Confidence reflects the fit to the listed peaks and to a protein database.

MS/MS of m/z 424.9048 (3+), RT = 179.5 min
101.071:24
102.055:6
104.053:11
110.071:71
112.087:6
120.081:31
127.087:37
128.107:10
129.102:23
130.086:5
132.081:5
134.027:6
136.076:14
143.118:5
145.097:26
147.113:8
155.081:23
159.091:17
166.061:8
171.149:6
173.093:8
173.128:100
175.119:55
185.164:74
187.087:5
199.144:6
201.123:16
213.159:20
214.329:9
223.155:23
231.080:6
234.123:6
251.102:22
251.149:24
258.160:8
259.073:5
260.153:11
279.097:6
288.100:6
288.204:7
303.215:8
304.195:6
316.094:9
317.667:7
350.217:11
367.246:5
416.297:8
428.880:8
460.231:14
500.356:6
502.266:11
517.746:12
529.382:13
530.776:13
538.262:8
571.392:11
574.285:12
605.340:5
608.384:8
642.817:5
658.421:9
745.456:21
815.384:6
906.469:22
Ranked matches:
  VLGPC(+58.01)SEILKR (0.99)
Formula: C55H97N15O17S
Theoretical neutral mass: 1271.6908 Da
Precursor mass error: +1.4 ppm
Cleavages seen: 9 of 10
Observed mass: 1271.693 Da
Peak assignments: a2 185.164, y1 175.119, y7 906.469, y6 745.456, b2 213.159, y9^2+ 530.776, y4 529.382, y8^2+ 502.266, internal GPC(+58.01) 316.094, y5 658.421, y3 416.297, y2 303.215, imm R-NH3 112.087, imm E 102.055

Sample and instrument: Organisms in this study: Callithrix jacchus and Mus musculus. Sample conditions: health: normal; time: adult; extract: postsynaptic density fraction. Protein cleavage by trypsin. For these measurements the instrument was Q Exactive HF-X and fragmentation was done by HCD.